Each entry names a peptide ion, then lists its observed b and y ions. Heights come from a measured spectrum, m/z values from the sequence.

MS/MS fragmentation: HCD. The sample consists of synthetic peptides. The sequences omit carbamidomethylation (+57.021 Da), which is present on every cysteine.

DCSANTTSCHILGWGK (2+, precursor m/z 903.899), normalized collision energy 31
147.11(20) [y1]
204.13(100) [y2]
276.06(67) [b2]
363.10(31) [b3]
390.21(36) [y3]
434.13(12) [b4]
447.24(99) [y4]
548.18(6) [b5]
560.32(94) [y5]
579.79(7) [y10^2]
630.31(14) [y11^2]
649.22(12) [b6]
673.40(27) [y6]
687.34(18) [y12^2]
722.85(16) [y13^2]
766.37(18) [y14^2]
810.46(24) [y7]
846.39(9) [y15^2]
970.49(29) [y8]
1057.52(54) [y9]
1134.39(35) [b10]
1158.57(69) [y10]
1247.48(24) [b11]
1259.62(54) [y11]
1360.56(27) [b12]
1373.66(62) [y12]
1417.58(13) [b13]
1444.70(23) [y13]
1603.66(9) [b14]

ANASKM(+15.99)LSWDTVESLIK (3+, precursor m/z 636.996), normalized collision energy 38
147.11(60) [y1]
186.09(100) [b2]
187.14(5) [y3^2]
257.12(17) [b3]
260.20(45) [y2]
344.16(9) [b4]
373.28(18) [y3]
460.31(55) [y4]
472.25(12) [b5]
589.36(67) [y5]
619.29(20) [b6]
688.42(41) [y6]
719.37(4) [y12^2]
732.37(15) [b7]
789.47(47) [y7]
819.40(10) [b8]
904.50(54) [y8]
1090.58(17) [y9]
1177.61(13) [y10]
1290.69(5) [y11]

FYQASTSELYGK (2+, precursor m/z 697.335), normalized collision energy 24
147.11(2) [y1]
204.13(21) [y2]
311.14(39) [b2]
367.20(18) [y3]
439.20(41) [b3]
442.72(2) [y8^2]
480.28(9) [y4]
510.23(17) [b4]
542.27(23) [y10^2]
597.27(4) [b5]
609.32(6) [y5]
623.80(11) [y11^2]
696.36(17) [y6]
797.40(23) [y7]
884.44(69) [y8]
955.47(100) [y9]
1027.47(2) [b9]
1083.53(66) [y10]
1190.54(2) [b10]
1246.59(5) [y11]

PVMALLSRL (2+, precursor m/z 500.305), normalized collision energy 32
132.10(6) [y1]
197.13(40) [b2]
328.17(9) [b3]
375.24(7) [y3]
399.21(7) [b4]
488.32(15) [y4]
512.29(2) [b5]
601.40(17) [y5]
672.44(34) [y6]
803.48(100) [y7]
902.55(25) [y8]

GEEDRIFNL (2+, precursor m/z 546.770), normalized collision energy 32
132.10(31) [y1]
187.07(53) [b2]
246.14(28) [y2]
294.12(3) [b5^2]
316.11(3) [b3]
393.21(3) [y3]
587.24(62) [b5]
662.40(10) [y5]
700.33(41) [b6]
777.43(32) [y6]
847.39(79) [b7]
906.47(100) [y7]
961.44(67) [b8]

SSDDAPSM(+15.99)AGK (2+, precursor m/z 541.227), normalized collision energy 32
175.07(28) [b2]
204.13(7) [y2]
290.10(8) [b3]
405.13(8) [b4]
476.16(5) [b5]
509.24(6) [y5]
606.29(100) [y6]
677.33(29) [y7]
792.36(20) [y8]
907.38(35) [y9]

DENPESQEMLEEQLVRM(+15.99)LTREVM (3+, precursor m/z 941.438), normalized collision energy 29
245.08(41) [b2]
359.12(24) [b3]
526.27(5) [y8^2]
585.22(4) [b5]
696.38(4) [y11^2]
760.90(5) [y12^2]
825.42(17) [y13^2]
881.96(14) [y14^2]
947.48(26) [y15^2]
1012.00(29) [y16^2]
1076.03(24) [y17^2]
1119.55(54) [y18^2]
1184.07(21) [y19^2]
1232.60(100) [y20^2]
1289.62(5) [y21^2]

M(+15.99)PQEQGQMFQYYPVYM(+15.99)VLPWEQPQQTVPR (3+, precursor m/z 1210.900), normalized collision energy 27
175.12(2) [y1]
272.17(27) [y2]
371.24(6) [y3]
472.29(5) [y4]
600.35(3) [y5]
634.82(1) [y10^2]
683.35(29) [y11^2]
739.89(7) [y12^2]
825.46(31) [y7]
946.38(3) [b8]
953.52(14) [y8]
1042.54(3) [y17^2]
1082.56(11) [y9]
1093.44(4) [b9]
1221.50(8) [b10]
1268.64(4) [y10]
1269.63(3) [y20^2]
1365.69(100) [y11]
1384.57(13) [b11]
1478.78(12) [y12]
1547.63(31) [b12]
1577.84(3) [y13]
1743.75(5) [b14]
1906.81(2) [b15]

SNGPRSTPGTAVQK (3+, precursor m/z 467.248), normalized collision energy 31
147.11(30) [y1]
202.08(43) [b2]
259.10(4) [b3]
275.17(29) [y2]
350.70(93) [y7^2]
374.24(25) [y3]
445.28(23) [y4]
512.26(5) [b5]
546.32(24) [y5]
571.32(19) [y11^2]
599.29(16) [b6]
599.83(100) [y12^2]
603.35(64) [y6]
656.85(19) [y13^2]
700.40(70) [y7]
854.41(5) [b9]

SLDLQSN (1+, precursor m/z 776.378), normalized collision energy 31
133.06(13) [y1]
201.12(37) [b2]
220.09(4) [y2]
316.15(100) [b3]
348.15(11) [y3]
429.23(18) [b4]
461.24(3) [y4]
557.29(6) [b5]
644.33(2) [b6]